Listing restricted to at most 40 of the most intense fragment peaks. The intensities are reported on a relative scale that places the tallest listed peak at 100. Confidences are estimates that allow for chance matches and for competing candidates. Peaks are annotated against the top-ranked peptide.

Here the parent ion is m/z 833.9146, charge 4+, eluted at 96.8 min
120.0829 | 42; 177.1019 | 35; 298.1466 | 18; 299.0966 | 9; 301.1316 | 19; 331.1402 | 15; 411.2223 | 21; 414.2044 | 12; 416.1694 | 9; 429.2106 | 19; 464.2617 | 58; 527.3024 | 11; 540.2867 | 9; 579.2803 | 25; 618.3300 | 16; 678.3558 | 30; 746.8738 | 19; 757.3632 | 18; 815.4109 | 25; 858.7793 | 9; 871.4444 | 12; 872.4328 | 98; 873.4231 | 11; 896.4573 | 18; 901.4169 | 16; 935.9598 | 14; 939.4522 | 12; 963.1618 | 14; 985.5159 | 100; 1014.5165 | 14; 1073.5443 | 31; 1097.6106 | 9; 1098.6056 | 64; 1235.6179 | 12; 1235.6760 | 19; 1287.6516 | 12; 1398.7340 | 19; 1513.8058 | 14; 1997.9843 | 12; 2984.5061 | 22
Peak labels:
* 120.08 = Imm-F
* 177.10 = a2
* 301.13 = YH internal
* 331.14 = b4-H2O
* 411.22 = PAEL internal
* 429.21 = LSNN internal
* 464.26 = y4
* 527.30 = YHLL internal
* 579.28 = y5
* 618.33 = y11²⁺
* 678.36 = y6
* 815.41 = y7
* 858.78 = y22³⁺
* 871.44 = y15²⁺
* 872.43 = y8
* 896.46 = y23³⁺
* 935.96 = y16²⁺
* 963.16 = y25³⁺
* 985.52 = y9
* 1014.52 = y27³⁺
* 1073.54 = y18²⁺
* 1098.61 = y10
* 1235.62 = y21-NH3²⁺
* 1235.68 = y11
* 1287.65 = y22²⁺
* 1398.73 = y12
* 2984.51 = y26
Ranked matches:
  GFSGPAELSNNIFKELDDYHLLGHVDAAFR, 99%
Mods: none | Formula: C151H222N40O46 | Theoretical neutral mass: 3331.6262 Da | Mass error: +0.9 ppm | Share of listed intensity explained: 82% | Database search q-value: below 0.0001 | Neutral mass: 3331.629 Da

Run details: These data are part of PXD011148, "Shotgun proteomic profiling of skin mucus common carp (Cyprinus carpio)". Organism(s): Cyprinus carpio. Mucus solubilized in urea/thiourea/CHAPS lysis buffer, sonicated; 1D SDS-PAGE, silver staining, in-gel trypsin digestion; nano-LC on a 25 cm PepMap C18 column, TripleTOF 5600+ with IDA library runs and SWATH quantification. The proteins were cleaved with trypsin. Data were collected on TripleTOF 5600.